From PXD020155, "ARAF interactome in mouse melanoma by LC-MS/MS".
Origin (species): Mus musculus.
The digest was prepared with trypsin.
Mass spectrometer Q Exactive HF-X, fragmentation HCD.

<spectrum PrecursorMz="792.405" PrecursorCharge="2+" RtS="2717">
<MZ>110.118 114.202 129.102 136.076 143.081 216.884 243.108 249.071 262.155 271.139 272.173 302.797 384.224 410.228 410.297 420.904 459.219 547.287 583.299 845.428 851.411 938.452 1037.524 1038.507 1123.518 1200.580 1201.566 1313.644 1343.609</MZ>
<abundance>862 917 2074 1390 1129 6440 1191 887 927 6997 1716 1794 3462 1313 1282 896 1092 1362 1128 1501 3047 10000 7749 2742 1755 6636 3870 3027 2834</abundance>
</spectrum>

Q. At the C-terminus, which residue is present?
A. R (arginine).

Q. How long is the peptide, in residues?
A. The peptide is 15 residues long.

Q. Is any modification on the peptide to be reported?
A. No reportable modification.

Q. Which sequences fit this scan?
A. AAQLYVSSNSTLSSR
ID confidence: 99%

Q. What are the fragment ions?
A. 262.155: y_2 +SR; 851.411: y_8; 938.452: y_9 +S; 1037.524: y_10 +V; 1200.580: y_11 +Y; 143.081: b_2 +AA; 271.139: b_3 +Q; 384.224: b_4 +L; 547.287: b_5 +Y; 136.076: imm(Y)

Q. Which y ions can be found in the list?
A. y2, y8, y9, y10 and y11.

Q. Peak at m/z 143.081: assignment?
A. The ion at m/z 143.081 is b_2, corresponding to the first 2 residues (AA), charge 1+.